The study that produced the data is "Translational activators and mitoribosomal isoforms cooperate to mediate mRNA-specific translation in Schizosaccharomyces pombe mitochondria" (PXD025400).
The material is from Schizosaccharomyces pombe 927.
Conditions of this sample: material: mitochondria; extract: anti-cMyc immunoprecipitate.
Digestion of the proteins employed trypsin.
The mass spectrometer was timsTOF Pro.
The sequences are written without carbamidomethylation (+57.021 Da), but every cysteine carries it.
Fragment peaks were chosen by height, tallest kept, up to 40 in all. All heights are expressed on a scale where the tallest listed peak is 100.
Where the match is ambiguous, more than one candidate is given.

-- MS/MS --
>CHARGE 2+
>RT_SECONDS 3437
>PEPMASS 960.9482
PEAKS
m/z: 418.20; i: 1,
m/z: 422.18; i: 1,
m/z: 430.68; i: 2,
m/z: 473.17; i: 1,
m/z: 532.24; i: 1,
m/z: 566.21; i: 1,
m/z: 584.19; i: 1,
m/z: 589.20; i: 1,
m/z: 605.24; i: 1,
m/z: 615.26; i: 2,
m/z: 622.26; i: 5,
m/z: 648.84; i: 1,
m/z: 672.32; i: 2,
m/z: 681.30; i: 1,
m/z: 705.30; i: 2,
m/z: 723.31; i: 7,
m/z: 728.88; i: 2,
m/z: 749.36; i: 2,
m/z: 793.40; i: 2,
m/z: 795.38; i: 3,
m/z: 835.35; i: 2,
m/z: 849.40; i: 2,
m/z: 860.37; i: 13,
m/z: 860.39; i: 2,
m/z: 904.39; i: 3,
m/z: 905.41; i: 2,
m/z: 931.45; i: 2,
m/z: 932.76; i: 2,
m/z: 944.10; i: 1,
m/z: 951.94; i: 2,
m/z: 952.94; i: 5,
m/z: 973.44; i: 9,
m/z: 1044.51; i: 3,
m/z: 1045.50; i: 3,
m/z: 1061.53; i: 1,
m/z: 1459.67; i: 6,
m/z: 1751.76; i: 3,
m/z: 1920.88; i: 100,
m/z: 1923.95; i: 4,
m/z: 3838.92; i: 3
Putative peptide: IGYEDEGLAIHTESACR
Match confidence: very likely, 90%
Mods: only the fixed ones
Bond coverage: 7 of 16
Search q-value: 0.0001
Protein match: Switch-activating protein 1 (sap1, P40847)
Location: 66-82
Species: Schizosaccharomyces pombe
Stretches of unproven order: G2-D5, E6-L8, E13-R17
Peak annotations:
1920.88  precursor
860.37  y7
973.44  y8
723.31  y6
622.26  y5
1045.50  y9 iso1
1044.51  y9
904.39  y16²⁺
705.30  y6-H2O
672.32  y12²⁺
749.36  b14-H2O²⁺
951.94  precursor-H2O²⁺
1061.53  b10
605.24  y5-NH3